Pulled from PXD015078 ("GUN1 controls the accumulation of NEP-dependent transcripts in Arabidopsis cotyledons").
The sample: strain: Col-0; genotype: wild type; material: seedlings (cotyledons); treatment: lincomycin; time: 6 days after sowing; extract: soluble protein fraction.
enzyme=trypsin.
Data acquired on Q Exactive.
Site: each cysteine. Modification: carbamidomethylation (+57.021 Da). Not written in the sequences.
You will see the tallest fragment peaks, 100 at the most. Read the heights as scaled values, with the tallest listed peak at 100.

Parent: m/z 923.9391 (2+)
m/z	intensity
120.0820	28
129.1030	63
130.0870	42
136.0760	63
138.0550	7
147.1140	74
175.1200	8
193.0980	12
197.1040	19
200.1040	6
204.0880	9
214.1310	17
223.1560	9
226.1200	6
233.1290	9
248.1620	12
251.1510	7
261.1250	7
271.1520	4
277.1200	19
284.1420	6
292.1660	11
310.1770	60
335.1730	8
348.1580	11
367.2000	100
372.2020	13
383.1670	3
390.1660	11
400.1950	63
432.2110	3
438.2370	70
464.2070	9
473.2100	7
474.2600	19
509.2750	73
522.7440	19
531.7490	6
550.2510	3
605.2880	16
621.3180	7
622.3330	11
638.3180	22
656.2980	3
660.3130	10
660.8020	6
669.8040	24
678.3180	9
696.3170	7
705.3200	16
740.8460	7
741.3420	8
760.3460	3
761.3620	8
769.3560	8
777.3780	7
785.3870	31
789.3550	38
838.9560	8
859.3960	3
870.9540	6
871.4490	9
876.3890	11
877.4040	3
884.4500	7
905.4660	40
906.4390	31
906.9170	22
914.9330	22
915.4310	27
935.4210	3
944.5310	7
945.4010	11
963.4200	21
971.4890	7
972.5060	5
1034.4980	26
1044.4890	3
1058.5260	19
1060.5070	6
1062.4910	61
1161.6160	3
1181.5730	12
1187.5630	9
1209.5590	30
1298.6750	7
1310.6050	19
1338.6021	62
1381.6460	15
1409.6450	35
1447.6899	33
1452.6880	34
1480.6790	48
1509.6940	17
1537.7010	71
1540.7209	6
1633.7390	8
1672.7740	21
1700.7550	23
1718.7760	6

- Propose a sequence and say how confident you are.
  GRGEPYESSVFEAAGYK
Confidence: very strong, 99%

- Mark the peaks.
  y1: 147.1140
y2: 310.1770
y3: 367.2000
y4: 438.2370
y5: 509.2750
y6: 638.3180
y7: 785.3870
y8: 884.4500
y9: 971.4890
y10: 1058.5260
y11: 1187.5630
y13: 1447.6899
y15: 1633.7390
b2: 214.1310
b3: 271.1520
b4: 400.1950
b6: 660.3130
b7: 789.3550
b8: 876.3890
b9: 963.4200
b10: 1062.4910
b10++: 531.7490
b11: 1209.5590
b11++: 605.2880
b12: 1338.6021
b12++: 669.8040
b13: 1409.6450
b13++: 705.3200
b14: 1480.6790
b14++: 740.8460
b15: 1537.7010
b15++: 769.3560
b16: 1700.7550
y1-H2O: 129.1030
y1-NH3: 130.0870
y2-H2O: 292.1660
b2-NH3: 197.1040
b4-NH3: 383.1670
b9-H2O: 945.4010
b9-H2O++: 473.2100
b10-H2O: 1044.4890
b10-H2O++: 522.7440
b12-H2O++: 660.8020
b13-H2O++: 696.3170
b15-H2O++: 760.3460
a4: 372.2020
a7: 761.3620
a9: 935.4210
a10: 1034.4980
a12: 1310.6050
a13: 1381.6460
a14: 1452.6880
a16: 1672.7740
precursor-H2O++: 914.9330
precursor-NH3++: 915.4310
int. AAG: 200.1040
int. PY-CO: 233.1290
int. PY: 261.1250
int. FE: 277.1200
int. FEA: 348.1580
int. EPY: 390.1660
immonium F: 120.0820
immonium Y: 136.0760
b14++ isotope: 741.3420

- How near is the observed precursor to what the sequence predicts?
  The m/z calculates to 923.9339, so the error is +5.6 ppm.

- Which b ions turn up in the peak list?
  b2, b3, b4, b6, b7, b8, b9, b10, b11, b12, b13, b14, b15 and b16.

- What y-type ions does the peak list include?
  y1, y2, y3, y4, y5, y6, y7, y8, y9, y10, y11, y13 and y15.

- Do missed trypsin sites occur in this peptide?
  The chain stayed uncut after R2, which makes 1.